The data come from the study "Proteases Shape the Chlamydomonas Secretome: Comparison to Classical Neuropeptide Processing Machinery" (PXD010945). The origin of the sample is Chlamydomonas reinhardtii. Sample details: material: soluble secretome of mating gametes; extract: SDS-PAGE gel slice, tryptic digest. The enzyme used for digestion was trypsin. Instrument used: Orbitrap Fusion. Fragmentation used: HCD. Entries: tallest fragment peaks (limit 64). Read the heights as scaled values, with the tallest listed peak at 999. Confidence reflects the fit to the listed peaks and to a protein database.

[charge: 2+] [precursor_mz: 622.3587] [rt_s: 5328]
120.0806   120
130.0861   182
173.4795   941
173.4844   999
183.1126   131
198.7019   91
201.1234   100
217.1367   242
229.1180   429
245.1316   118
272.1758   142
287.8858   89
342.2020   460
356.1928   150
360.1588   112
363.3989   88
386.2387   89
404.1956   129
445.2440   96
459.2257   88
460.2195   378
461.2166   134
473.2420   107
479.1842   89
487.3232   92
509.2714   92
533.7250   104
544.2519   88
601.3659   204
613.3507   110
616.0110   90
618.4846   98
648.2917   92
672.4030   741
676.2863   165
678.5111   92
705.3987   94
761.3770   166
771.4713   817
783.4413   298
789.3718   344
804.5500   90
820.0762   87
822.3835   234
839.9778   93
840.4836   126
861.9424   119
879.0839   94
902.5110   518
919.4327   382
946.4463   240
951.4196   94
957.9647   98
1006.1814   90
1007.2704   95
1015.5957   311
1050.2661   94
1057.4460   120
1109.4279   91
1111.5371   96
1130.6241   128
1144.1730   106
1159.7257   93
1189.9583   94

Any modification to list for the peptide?
No, nothing to report.

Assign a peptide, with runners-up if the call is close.
LDIMVANAGIVK
Probability: 99%
Also possible: none close

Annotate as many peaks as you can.
130.0861 → y1-NH3
201.1234 → a2
229.1180 → b2
342.2020 → b3
356.1928 → VANA internal
360.1588 → DIM internal
386.2387 → y8²⁺
445.2440 → a4
459.2257 → DIMV internal
473.2420 → b4
487.3232 → y5
601.3659 → y6
613.3507 → p-H2O²⁺
672.4030 → y7
771.4713 → y8
902.5110 → y9
1015.5957 → y10
1130.6241 → y11

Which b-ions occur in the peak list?
b2, b3 and b4.

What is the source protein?
Ketoreductase domain-containing protein (CHLRE_07g315750v5, A8I6B9), residues 90 to 101.

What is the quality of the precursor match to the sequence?
The calculated m/z is 622.3576, so the error is +1.8 ppm.

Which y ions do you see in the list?
y5, y6, y7, y8, y9, y10 and y11.